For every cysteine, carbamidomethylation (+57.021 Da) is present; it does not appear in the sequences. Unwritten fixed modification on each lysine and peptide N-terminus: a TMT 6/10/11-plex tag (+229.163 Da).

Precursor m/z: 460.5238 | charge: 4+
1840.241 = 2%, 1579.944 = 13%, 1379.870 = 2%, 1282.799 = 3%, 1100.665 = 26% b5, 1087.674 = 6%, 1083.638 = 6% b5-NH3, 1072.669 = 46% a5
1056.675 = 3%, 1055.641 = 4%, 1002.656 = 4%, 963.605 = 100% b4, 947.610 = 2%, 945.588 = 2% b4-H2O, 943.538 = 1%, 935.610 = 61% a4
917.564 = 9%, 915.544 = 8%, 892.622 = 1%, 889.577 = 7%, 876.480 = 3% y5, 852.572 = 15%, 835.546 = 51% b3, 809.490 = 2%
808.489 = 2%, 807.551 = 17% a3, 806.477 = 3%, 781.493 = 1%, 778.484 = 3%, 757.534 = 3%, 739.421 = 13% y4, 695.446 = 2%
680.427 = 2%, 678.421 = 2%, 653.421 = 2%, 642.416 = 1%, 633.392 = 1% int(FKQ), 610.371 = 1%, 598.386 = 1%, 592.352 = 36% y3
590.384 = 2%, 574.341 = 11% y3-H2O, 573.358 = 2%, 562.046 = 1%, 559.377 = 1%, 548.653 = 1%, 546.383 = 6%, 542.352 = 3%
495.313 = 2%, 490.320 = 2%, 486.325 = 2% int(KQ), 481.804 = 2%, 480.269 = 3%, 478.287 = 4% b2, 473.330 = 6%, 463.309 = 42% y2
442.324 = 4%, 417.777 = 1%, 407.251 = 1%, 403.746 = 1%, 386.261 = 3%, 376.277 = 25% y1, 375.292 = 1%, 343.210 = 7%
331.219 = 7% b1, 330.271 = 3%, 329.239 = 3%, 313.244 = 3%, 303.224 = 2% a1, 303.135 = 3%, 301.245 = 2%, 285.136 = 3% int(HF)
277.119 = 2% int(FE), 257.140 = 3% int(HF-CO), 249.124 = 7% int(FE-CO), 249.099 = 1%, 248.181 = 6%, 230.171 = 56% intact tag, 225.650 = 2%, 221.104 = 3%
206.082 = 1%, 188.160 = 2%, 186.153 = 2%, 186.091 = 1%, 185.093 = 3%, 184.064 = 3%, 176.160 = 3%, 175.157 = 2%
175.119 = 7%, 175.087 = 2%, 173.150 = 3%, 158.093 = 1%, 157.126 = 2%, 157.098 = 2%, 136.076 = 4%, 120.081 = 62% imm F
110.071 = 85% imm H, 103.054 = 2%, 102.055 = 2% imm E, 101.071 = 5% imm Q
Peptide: TFKQHFESK
Match probability: 0.99
Competing matches: -
PTMs: only the fixed ones | Chemical formula: C77[13C]12H138N17[15N]3O21 | Calculated mass: 1838.0659 Da | Explained intensity: 75% | Backbone bonds with an ion: 8 of 8 | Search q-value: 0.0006 | Source protein: Zinc finger protein 706 (ZNF706, Q9Y5V0) | Location: 53-61 | Precursor neutral mass: 1838.066 Da

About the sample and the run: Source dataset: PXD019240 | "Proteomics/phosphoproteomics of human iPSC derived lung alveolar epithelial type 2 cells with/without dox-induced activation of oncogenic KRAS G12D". Taxonomy: Homo sapiens. Recorded for this sample: strain: iPSC line with NKX2-1 GFP and SFTPC tdTomato reporters; material: iPSC-derived alveolar epithelial type 2 cells; genotype: doxycycline-inducible KRAS G12D in AAVS1; extract: whole proteome; tmt mix: doxycycline vs vehicle. Proteolytic enzyme: trypsin. Acquisition instrument: Q Exactive HF-X. The software merged each recognised isotope cluster into one peak at charge 1.